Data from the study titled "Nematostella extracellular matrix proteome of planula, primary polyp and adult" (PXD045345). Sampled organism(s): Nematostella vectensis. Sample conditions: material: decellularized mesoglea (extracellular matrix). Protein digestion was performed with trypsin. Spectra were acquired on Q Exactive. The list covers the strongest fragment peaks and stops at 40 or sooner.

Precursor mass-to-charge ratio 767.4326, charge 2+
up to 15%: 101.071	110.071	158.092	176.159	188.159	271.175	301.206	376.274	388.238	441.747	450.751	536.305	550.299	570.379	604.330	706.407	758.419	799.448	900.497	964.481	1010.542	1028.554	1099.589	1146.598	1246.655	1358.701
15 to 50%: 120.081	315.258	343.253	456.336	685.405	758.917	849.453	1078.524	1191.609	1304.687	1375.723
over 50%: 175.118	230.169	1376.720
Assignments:
mz,ion
175.118,y1 +R
849.453,y7
964.481,y8 +D
1078.524,y9 +N
1191.609,y10 +I
343.253,b1 +(tmt)-L
456.336,b2 +I
570.379,b3 +N
685.405,b4 +D
799.448,b5 +N
900.497,b6 +T
1028.554,b7 +Q
1099.589,b8 +A
1246.655,b9 +F
158.092,y1-17
271.175,y2-17
1010.542,b7-18
315.258,a1
758.419,prec-18^2+
758.917,prec-17^2+
101.071,Q immonium
120.081,F immonium
230.169,tag ion
Plausible peptides: {"(tmt)-LINDNTQAFLR": "99%"}
Formula: C65[13C]4H113N18[15N]O20; Theoretical neutral mass: 1532.8514 Da; Bond coverage: 10 of 10; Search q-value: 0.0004; Source protein: J domain-containing protein (NEMVEDRAFT_v1g174406, A7SUB0); Location: 172-182; Taxon: Nematostella vectensis; Observed mass: 1532.851 Da; Residues the ladder does not order: none